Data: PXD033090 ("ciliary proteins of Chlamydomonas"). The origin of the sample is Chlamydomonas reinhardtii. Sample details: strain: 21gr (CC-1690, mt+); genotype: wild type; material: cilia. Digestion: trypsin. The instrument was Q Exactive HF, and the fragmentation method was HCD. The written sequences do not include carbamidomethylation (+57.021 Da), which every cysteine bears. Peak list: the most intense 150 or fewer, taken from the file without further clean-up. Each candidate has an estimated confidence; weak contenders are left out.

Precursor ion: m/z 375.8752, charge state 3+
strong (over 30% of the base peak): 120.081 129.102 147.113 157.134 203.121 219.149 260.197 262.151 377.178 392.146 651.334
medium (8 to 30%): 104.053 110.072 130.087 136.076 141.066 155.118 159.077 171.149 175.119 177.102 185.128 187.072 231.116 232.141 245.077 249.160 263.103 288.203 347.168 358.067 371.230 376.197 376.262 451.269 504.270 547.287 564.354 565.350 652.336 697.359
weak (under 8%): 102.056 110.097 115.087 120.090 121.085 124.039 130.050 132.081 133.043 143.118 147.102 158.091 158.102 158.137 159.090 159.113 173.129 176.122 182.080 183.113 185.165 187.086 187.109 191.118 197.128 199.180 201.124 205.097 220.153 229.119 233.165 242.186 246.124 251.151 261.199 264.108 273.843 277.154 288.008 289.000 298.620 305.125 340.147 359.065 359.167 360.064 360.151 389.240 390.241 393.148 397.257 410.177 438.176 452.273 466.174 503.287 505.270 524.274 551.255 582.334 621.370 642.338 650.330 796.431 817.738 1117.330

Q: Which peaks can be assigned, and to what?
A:
| m/z | ion |
|---|---|
| 104.053 | M immonium |
| 110.072 | H immonium |
| 129.102 | y1-H2O |
| 130.087 | y1-NH3 |
| 147.113 | y1 |
| 203.121 | a2 |
| 231.116 | b2 |
| 242.186 | y2-H2O |
| 260.197 | y2 |
| 261.199 | y2 M+1 |
| 397.257 | y3 |
| 582.334 | y5 |
| 697.359 | y6 |
| 796.431 | y7 |

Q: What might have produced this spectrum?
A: VMVVDGQHIK - 99%